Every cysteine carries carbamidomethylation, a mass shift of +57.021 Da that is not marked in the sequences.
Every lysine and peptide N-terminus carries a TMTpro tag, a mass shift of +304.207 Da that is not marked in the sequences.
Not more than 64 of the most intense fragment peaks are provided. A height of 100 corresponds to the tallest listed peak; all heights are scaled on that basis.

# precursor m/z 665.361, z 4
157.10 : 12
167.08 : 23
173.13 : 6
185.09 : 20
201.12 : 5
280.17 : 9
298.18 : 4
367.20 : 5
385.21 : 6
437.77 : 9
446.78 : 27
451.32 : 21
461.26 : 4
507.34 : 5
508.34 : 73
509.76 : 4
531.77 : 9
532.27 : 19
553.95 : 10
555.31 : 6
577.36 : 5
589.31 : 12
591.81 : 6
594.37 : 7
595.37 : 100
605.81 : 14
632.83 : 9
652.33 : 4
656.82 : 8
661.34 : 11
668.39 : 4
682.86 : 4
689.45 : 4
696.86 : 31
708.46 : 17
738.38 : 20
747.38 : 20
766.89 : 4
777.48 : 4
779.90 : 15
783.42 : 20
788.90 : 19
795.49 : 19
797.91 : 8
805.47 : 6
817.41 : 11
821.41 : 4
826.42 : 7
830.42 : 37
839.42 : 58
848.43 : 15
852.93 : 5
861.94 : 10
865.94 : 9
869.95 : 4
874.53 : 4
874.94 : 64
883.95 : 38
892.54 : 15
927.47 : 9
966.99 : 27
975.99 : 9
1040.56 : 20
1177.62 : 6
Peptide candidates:
1. SYLDSGIHSGATTTAPSLSGK: very strong
Modifications: only the fixed ones
Protein: Catenin beta-1 (Ctnnb1, Q02248)
Species: Mus musculus
Neutral mass: 2657.415 Da
Residues the ladder does not order: S1-Y2, S5-G6
Peaks accounted for:
y1 451.32
y2 508.34
y3 595.37
y4 708.46
y5 795.49
y6 892.54
y6^2+ 446.78
b2 555.31
b3 668.39
b4 783.42
b6 927.47
b7 1040.56
b8 1177.62
b8^2+ 589.31
b9^2+ 632.83
b10^2+ 661.34
b11^2+ 696.86
b12^2+ 747.38
b13^2+ 797.91
b14^2+ 848.43
b15^2+ 883.95
b17^2+ 975.99
y3-18 577.36
y5-18 777.48
y6-18 874.53
y6-18^2+ 437.77
b10-18^2+ 652.33
b12-18^2+ 738.38
b13-18^2+ 788.90
b14-18^2+ 839.42
b15-18^2+ 874.94
b17-18^2+ 966.99
int. PS-28 157.10
int. PS-18 167.08
int. SL-28 173.13
int. PS 185.09
int. SL 201.12
int. PSL-18 280.17
int. PSL 298.18
int. PSLS 385.21

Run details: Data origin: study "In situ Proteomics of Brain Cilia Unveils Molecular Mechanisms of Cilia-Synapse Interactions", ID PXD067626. The sample comes from Mus musculus. Sample details: extract: streptavidin-enriched biotinylated proteins; fraction: fraction 7. The protease here was trypsin. Fragmentation used: HCD.